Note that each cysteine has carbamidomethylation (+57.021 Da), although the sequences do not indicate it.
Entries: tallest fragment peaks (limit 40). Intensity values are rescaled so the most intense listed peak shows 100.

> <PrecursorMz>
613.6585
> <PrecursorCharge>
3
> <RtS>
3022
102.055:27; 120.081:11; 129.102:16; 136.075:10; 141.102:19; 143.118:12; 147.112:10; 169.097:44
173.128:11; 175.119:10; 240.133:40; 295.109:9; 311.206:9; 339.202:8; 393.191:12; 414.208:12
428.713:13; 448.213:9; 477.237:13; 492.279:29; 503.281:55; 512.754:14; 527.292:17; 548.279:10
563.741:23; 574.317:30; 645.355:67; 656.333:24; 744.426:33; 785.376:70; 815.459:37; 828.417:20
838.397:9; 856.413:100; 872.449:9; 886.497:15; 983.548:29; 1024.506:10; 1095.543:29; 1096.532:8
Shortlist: {"RAADLEEAPAAVAAPASTK": 0.99}
PTMs: none
Explained intensity: 87%
Source protein: RRM domain-containing protein (Mp_3g24820, A0AAF6B4H0)
Location: 68-86
Protein's organism: Marchantia polymorpha
Order not fixed by the main ion series: R1-D4, P15-T18
Matched peaks: 147.112 = y1, 503.281 = y5, 574.317 = y6, 645.355 = y7, 744.426 = y8, 815.459 = y9, 886.497 = y10, 983.548 = y11, 492.279 = y11++, 414.208 = b4, 527.292 = b5, 656.333 = b6, 785.376 = b7, 393.191 = b7++, 856.413 = b8, 428.713 = b8++, 477.237 = b9++, 1024.506 = b10, 512.754 = b10++, 1095.543 = b11, 548.279 = b11++, 129.102 = y1-H2O, 838.397 = b8-H2O, 828.417 = a8, 141.102 = internal AP-CO, 169.097 = internal AP, 240.133 = internal APA, 339.202 = internal PAAV, 102.055 = imm E

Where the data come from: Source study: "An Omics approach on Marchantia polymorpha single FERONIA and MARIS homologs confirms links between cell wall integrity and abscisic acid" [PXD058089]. This one is from Marchantia polymorpha. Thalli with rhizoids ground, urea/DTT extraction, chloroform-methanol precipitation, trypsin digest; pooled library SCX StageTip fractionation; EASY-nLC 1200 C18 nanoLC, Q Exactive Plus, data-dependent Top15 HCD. Experimental condition: run type: fraction series; material: thallus with rhizoids; pooled conditions: Tak-1, Tak-2, Mpfer-1, Mpmri-1; extract: strong cation exchange fractionation; fraction: SCX fraction 7. Protease: trypsin. The fragmentation method was HCD, and the measurements were made on Q Exactive Plus.